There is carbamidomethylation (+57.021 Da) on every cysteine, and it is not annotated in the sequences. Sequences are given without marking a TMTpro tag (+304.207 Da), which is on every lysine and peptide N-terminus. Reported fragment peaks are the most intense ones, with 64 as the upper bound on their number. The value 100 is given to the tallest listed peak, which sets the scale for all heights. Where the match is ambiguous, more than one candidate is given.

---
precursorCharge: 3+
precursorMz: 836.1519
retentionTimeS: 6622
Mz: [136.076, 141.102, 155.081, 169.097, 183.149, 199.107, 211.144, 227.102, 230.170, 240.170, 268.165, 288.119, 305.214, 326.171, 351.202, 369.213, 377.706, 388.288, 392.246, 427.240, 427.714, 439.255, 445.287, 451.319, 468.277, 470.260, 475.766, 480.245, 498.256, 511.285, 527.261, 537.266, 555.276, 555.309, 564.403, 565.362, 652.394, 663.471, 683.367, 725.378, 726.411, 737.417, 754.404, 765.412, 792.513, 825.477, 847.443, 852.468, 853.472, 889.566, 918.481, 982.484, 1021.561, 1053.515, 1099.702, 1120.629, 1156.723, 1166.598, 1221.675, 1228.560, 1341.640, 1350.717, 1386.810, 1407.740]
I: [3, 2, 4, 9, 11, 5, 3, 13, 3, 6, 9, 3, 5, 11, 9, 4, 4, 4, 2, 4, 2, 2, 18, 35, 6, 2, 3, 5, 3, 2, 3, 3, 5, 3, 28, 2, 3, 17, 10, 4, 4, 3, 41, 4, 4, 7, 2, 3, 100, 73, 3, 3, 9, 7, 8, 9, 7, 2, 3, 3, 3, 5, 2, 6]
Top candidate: YSQAVPAVTEGPIPEVLK - very strong
PTMs: only the fixed ones | Formula: C103[13C]14H190N22[15N]4O33 | Calculated monoisotopic mass: 2505.4340 Da | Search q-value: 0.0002
Marked peaks: 136.076 immonium Y; 141.102 PA-CO internal; 155.081 GP internal; 169.097 PA internal; 183.149 PI-CO internal; 199.107 PE-CO internal; 211.144 PI internal; 227.102 PE internal; 268.165 AVP internal; 288.119 TEG internal; 305.214 tag ion; 326.171 PEV internal; 369.213 PAVT internal; 439.255 IPEV internal; 445.287 y5++; 451.319 y1; 468.277 b1; 498.256 PAVTE internal; 555.276 PAVTEG internal; 555.309 b2; 564.403 y2; 663.471 y3; 683.367 b3; 726.411 a4; 754.404 b4; 792.513 y4; 825.477 a5; 853.472 b5; 889.566 y5; 1021.561 b7; 1099.702 y7; 1120.629 b8; 1156.723 y8; 1221.675 b9; 1350.717 b10; 1386.810 y10; 1407.740 b11

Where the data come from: The sample derives from Homo sapiens. Recorded for this sample: strain: GSC456; material: glioblastoma stem cells; health: glioblastoma; fraction: 04. Digestion enzyme: trypsin. MS2 spectra: HCD, acquired on Orbitrap Fusion Lumos.